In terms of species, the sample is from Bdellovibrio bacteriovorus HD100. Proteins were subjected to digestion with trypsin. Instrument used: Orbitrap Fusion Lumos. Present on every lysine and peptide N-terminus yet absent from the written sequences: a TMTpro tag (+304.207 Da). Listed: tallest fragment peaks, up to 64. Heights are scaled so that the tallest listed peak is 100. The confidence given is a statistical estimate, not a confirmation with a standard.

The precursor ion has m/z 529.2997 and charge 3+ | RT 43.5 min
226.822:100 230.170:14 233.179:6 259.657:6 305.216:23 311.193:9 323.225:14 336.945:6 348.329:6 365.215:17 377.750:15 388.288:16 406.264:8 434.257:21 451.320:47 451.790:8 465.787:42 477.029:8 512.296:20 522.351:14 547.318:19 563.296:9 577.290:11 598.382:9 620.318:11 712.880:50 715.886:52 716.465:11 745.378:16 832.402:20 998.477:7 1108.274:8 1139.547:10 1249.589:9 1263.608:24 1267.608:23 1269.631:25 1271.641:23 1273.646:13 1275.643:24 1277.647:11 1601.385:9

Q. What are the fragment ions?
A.
305.216  whole tag
377.750  y3 2+
406.264  a1
434.257  b1
451.320  y1
512.296  y6 2+
563.296  b2
598.382  y2
620.318  b3
832.402  b5

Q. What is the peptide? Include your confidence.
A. EEGPDRFK
Estimated confidence: 0.99
Alternatives: none

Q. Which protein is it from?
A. Ribonuclease R (vacB, Q6MQN7), residues 713 to 720.